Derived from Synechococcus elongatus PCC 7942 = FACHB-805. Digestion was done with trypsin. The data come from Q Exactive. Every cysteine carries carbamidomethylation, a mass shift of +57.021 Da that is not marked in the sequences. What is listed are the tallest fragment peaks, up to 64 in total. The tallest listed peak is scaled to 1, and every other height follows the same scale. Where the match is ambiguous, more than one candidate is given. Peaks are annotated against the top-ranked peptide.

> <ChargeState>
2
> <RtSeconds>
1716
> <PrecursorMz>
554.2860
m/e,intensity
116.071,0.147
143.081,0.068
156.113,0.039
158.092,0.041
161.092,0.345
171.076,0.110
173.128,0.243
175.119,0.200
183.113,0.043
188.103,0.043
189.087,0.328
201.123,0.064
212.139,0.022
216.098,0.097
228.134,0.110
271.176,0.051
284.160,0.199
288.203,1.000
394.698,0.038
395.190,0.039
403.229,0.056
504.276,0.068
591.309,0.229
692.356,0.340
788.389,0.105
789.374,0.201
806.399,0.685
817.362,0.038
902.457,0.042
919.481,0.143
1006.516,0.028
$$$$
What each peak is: 288.203 is y2; 806.399 is y7; 161.092 is a2; 692.356 is y6; 189.087 is b2; 173.128 is internal SI-CO; 591.309 is y5; 789.374 is y7-NH3; 175.119 is y1; 284.160 is b3-H2O; 919.481 is y8; 171.076 is b2-H2O; 228.134 is internal IN; 788.389 is y7-H2O; 216.098 is internal NT; 504.276 is y4; 201.123 is internal SI; 403.229 is y3; 271.176 is y2-NH3; 188.103 is internal NT-CO; 183.113 is internal SI-H2O; 902.457 is y8-NH3; 158.092 is y1-NH3; 395.190 is y7-NH3++; 394.698 is y7-H2O++; 1006.516 is y9
Peptide: TSINTSTDLR (prob. 99%)
Modifications: none
Chemical formula: C44H78N14O19
Monoisotopic mass: 1106.5568 Da
Share of listed intensity explained: 94%
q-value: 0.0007
Species: Synechococcus elongatus
Measured neutral mass: 1106.557 Da